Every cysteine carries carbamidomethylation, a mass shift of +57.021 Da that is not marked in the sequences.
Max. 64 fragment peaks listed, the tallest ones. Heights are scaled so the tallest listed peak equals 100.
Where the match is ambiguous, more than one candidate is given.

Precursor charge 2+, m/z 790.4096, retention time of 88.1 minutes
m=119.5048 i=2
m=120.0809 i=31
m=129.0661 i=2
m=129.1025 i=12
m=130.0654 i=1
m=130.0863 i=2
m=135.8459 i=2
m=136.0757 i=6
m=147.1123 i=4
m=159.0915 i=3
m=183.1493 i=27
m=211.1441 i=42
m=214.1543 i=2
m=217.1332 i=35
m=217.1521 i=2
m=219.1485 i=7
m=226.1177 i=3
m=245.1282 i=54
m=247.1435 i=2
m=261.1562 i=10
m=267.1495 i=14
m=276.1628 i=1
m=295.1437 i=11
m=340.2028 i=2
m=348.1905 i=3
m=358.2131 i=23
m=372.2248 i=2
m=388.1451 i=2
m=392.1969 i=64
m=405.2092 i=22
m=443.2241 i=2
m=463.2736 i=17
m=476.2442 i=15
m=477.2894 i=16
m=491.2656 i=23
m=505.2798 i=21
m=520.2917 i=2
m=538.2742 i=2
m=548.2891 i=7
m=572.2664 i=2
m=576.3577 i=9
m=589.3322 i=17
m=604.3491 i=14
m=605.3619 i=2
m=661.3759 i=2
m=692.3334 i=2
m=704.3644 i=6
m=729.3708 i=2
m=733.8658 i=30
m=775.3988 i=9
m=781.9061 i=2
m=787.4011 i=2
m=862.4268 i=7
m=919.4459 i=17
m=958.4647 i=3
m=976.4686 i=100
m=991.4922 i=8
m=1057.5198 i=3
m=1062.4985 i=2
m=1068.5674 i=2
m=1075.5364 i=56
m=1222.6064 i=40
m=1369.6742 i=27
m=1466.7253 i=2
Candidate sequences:
1. IPFFVGGSADLAGSNK: 0.99
Chemical formula: C72H110N18O22; Calculated mass: 1578.8042 Da; Mass error: +0.3 ppm; Cleavages seen: 15 of 15; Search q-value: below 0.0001; Observed mass: 1578.805 Da
Assigned peaks:
m=119.5048 i=2 ?
m=120.0809 i=31 imm(F)
m=129.0661 i=2 internal-AG
m=129.1025 i=12 y1-H2O
m=130.0654 i=1 ?
m=130.0863 i=2 y1-NH3
m=135.8459 i=2 ?
m=136.0757 i=6 ?
m=147.1123 i=4 y1
m=159.0915 i=3 ?
m=183.1493 i=27 a2
m=211.1441 i=42 b2
m=214.1543 i=2 ?
m=217.1332 i=35 internal-PF-CO
m=217.1521 i=2 ?
m=219.1485 i=7 internal-FV-CO
m=226.1177 i=3 ?
m=245.1282 i=54 internal-PF
m=247.1435 i=2 internal-FV
m=261.1562 i=10 y2
m=267.1495 i=14 internal-FF-CO
m=276.1628 i=1 ?
m=295.1437 i=11 internal-FF
m=340.2028 i=2 b3-H2O
m=348.1905 i=3 y3
m=358.2131 i=23 b3
m=372.2248 i=2 ?
m=388.1451 i=2 ?
m=392.1969 i=64 internal-PFF
m=405.2092 i=22 y4
m=443.2241 i=2 ?
m=463.2736 i=17 ?
m=476.2442 i=15 y5
m=477.2894 i=16 a4
m=491.2656 i=23 internal-PFFV
m=505.2798 i=21 b4
m=520.2917 i=2 ?
m=538.2742 i=2 y12++
m=548.2891 i=7 internal-PFFVG
m=572.2664 i=2 ?
m=576.3577 i=9 a5
m=589.3322 i=17 y6
m=604.3491 i=14 b5
m=605.3619 i=2 ?
m=661.3759 i=2 b6
m=692.3334 i=2 ?
m=704.3644 i=6 y7
m=729.3708 i=2 ?
m=733.8658 i=30 y15++
m=775.3988 i=9 y8
m=781.9061 i=2 precursor-NH3++
m=787.4011 i=2 ?
m=862.4268 i=7 y9
m=919.4459 i=17 y10
m=958.4647 i=3 y11-H2O
m=976.4686 i=100 y11
m=991.4922 i=8 b10
m=1057.5198 i=3 y12-H2O
m=1062.4985 i=2 ?
m=1068.5674 i=2 ?
m=1075.5364 i=56 y12
m=1222.6064 i=40 y13
m=1369.6742 i=27 y14
m=1466.7253 i=2 y15

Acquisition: Species listed for the study: Escherichia coli and Bacillus subtilis subsp. subtilis 6051-HGW. Benchmark for protein-based stable isotope probing: Escherichia coli and Bacillus subtilis pure cultures were grown to saturation labeling with glucose in which 0 to 10% was replaced by single-carbon labeled 13C2 glucose (eight levels, triplicate cultures). Proteomes were measured to test algorithms estimating 13C content of peptides. The proteins had been digested by trypsin. Instrument = Q Exactive Plus; fragmentation = HCD.